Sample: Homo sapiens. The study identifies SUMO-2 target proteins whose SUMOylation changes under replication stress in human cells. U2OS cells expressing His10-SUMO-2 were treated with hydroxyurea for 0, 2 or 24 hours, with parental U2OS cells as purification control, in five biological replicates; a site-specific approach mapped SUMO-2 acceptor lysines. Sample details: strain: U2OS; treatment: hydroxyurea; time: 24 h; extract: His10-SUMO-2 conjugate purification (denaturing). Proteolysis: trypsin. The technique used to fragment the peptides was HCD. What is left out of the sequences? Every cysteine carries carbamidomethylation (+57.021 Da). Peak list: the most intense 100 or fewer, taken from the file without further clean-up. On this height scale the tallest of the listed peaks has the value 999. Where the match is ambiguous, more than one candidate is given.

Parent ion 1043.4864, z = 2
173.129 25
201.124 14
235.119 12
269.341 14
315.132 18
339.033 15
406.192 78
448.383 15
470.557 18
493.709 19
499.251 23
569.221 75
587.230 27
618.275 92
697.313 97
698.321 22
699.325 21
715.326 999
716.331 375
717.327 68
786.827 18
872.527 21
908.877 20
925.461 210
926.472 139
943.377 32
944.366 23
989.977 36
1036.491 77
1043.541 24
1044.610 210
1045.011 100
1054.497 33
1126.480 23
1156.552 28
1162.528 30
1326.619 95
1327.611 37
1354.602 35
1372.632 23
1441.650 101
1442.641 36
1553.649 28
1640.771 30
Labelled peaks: 406.192 y4 | 618.275 y6 +PD | 715.326 y7 +P | 925.461 y9 +PL | 1054.497 y10 +E | 1326.619 y13 +GNT | 1441.650 y14 +D | 201.124 b2 +SI | 697.313 y7-H2O | 1036.491 y10-H2O | 499.251 b6-H2O | 1354.602 b14-NH3 | 173.129 a2 | 315.132 int AQD | 569.221 int PPDSGD | 698.321 y7-H2O M+1 | 716.331 y7 M+1 | 926.472 y9 M+1 | 1327.611 y13 M+1 | 1442.641 y14 M+1
ID: SISGTAQDGNTEPLPPDSGDK (high)
Modified residues: none
Chemical formula: C85H136N24O37
Theoretical neutral mass: 2084.9498 Da
Precursor error: +4.0 ppm
Matched intensity: 75%
Bonds covered: 8 of 20
Source protein: Transcriptional regulator Kaiso (ZBTB33, Q86T24)
Taxon: Homo sapiens
Observed mass: 2084.958 Da
Stretches of unproven order: S1-I2, S3-Q7, G9-T11, P13-L14, P16-D17, S18-K21